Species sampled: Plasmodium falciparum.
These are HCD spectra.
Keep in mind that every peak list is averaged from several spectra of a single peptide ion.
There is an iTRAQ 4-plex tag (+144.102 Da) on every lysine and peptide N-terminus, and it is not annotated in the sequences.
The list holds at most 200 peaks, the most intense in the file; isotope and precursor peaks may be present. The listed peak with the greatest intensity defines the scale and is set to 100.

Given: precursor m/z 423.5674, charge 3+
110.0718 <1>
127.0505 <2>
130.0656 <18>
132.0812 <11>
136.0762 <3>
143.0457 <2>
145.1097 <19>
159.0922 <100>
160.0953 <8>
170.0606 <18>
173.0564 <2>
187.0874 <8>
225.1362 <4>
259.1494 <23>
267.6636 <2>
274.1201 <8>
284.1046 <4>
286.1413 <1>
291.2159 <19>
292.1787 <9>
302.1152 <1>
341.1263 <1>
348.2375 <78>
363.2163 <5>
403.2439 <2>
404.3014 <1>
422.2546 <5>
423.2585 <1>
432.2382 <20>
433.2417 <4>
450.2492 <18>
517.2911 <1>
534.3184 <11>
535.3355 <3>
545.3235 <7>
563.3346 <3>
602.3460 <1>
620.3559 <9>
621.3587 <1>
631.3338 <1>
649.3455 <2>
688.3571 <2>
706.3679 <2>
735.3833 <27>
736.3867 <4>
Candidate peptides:
1) FASLGDWGK (99%)
Molecular formula: C54[13C]6H89N13[15N]2O15 | Share of listed intensity explained: 83% | Bond coverage: 8 of 8 | Protein: Glideosome-associated protein 50 (GAP50, Q8I2X3) | Taxon: Plasmodium falciparum
Ions assigned:
159.09,W immonium
348.24,y2
735.38,b6
259.15,y3-NH3^2
432.24,b3-H2O
291.22,y1
145.11,whole tag
450.25,b3
534.32,y3
620.36,b5
292.18,b1
160.10,W immonium+i
274.12,int. DW-CO
545.32,b4-H2O
363.22,b2
736.39,b6+i
433.24,b3-H2O+i
535.34,a4
563.33,b4
173.06,int. GD
267.66,y3^2
688.36,y5-H2O
649.35,y4
706.37,y5
302.12,int. DW
621.36,b5+i
517.29,y3-NH3
286.14,int. LGD
631.33,y4-H2O
602.35,b5-H2O